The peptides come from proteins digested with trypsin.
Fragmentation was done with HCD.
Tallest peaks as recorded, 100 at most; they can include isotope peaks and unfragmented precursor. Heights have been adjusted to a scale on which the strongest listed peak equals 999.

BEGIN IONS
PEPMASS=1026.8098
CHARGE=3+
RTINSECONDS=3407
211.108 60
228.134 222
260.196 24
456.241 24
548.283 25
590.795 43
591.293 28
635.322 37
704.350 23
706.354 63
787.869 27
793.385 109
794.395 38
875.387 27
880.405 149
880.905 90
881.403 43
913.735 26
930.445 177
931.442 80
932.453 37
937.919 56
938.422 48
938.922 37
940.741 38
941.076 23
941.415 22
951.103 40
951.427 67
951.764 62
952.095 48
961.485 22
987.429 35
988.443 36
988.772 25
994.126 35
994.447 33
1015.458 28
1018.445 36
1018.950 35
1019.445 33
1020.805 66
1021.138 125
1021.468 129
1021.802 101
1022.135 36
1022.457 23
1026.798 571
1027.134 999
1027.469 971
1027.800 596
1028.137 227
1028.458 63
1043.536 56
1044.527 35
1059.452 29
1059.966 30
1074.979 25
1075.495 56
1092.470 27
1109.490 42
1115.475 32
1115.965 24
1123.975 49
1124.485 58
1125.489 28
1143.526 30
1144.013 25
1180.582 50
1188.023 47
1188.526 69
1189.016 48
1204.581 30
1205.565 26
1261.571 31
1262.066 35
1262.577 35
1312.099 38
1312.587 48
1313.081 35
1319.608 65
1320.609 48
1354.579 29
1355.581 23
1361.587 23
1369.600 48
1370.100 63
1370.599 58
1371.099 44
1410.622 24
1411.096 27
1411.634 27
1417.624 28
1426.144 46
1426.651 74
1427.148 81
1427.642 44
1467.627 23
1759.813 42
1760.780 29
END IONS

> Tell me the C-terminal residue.
Lysine, written K.

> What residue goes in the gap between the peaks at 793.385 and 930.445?
The match is histidine (H): gap 137.060, residue mass 137.059.

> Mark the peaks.
  260.196 y2
  548.283 y4
  635.322 y5
  706.354 y6
  793.385 y7
  930.445 y8
  1043.536 y9
  1180.582 y10
  590.795 y10^2+
  1759.813 y15
  880.405 y15^2+
  937.919 y16^2+
  1059.452 y18^2+
  1123.975 y19^2+
  1188.023 y20^2+
  1261.571 y21^2+
  1312.099 y22^2+
  1369.600 y23^2+
  1426.144 y24^2+
  228.134 b2
  456.241 b4
  704.350 b6
  961.485 b8
  1204.581 b10
  1319.608 b11
  1018.445 b17^2+
  1074.979 b18^2+
  1143.526 b19^2+
  1115.475 y19-NH3^2+
  1417.624 y24-NH3^2+
  211.108 b2-NH3
  1020.805 precursor-H2O^3+
  1026.798 precursor^3+
  591.293 y10^2+ isotope
  794.395 y7 isotope
  880.905 y15^2+ isotope
  881.403 y15^2+ 2nd isotope
  931.442 y8 isotope
  932.453 y8 2nd isotope
  938.422 y16^2+ isotope
  938.922 y16^2+ 2nd isotope
  1018.950 b17^2+ isotope
  1019.445 b17^2+ 2nd isotope
  1021.138 precursor-H2O^3+ isotope
  1021.468 precursor-H2O^3+ 2nd isotope
  1021.802 precursor-H2O^3+ 3rd isotope
  1027.134 precursor^3+ isotope
  1027.469 precursor^3+ 2nd isotope
  1027.800 precursor^3+ 3rd isotope
  1124.485 y19^2+ isotope
  1188.526 y20^2+ isotope
  1262.066 y21^2+ isotope
  1262.577 y21^2+ 2nd isotope
  1320.609 b11 isotope
  1370.100 y23^2+ isotope
  1370.599 y23^2+ 2nd isotope
  1371.099 y23^2+ 3rd isotope
  1426.651 y24^2+ isotope
  1427.148 y24^2+ 2nd isotope
  1427.642 y24^2+ 3rd isotope

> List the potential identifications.
1) VQIDTFKENEN[+0.9840]GEYTEHLHSASC[+57.0215]QIK, 99%

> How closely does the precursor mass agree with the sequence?
m/z calculated: 1026.8085. Resulting error: +1.3 ppm.

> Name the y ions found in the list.
y2, y4, y5, y6, y7, y8, y9, y10, y15, y16, y18, y19, y20, y21, y22, y23 and y24.